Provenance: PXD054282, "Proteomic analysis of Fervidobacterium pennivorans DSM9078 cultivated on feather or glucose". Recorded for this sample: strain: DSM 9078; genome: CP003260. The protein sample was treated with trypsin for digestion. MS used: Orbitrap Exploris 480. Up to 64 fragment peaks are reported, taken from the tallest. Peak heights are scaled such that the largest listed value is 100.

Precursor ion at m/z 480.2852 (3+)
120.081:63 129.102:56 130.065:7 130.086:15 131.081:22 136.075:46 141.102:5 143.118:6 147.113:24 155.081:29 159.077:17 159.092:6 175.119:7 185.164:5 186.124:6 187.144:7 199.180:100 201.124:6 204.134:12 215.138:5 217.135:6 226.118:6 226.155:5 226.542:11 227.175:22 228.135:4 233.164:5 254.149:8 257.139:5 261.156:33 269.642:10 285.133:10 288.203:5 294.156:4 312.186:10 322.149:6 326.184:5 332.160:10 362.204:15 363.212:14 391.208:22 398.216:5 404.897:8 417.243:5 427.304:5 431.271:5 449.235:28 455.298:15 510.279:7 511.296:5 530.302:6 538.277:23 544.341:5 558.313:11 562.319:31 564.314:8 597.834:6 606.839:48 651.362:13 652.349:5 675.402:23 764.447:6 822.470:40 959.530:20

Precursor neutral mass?
1437.834 Da, which is the difference m/z − 1.00728 multiplied by 3.

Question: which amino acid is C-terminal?
K = lysine.

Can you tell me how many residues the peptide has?
14 residues in total.

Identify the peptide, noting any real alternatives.
LLPGVHFILSTGGK
Estimated probability: 99%

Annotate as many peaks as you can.
Imm-F = 120.081, y1-H2O = 129.102, y1-NH3 = 130.086, y3++ = 131.081, y1 = 147.113, PG internal = 155.081, TG internal = 159.077, y2-H2O = 186.124, a2 = 199.180, LS internal = 201.124, y2 = 204.134, b2 = 227.175, PGV internal = 254.149, HF-CO internal = 257.139, y3 = 261.156, HF internal = 285.133, GVH internal = 294.156, y4 = 362.204, PGVH internal = 391.208, HFI internal = 398.216, y12+++ = 404.897, y5 = 449.235, PGVHF internal = 538.277, y11++ = 558.313, y6 = 562.319, y12-H2O++ = 597.834, y12++ = 606.839, PGVHFI internal = 651.362, y7 = 675.402, b7 = 764.447, y8 = 822.470, y9 = 959.530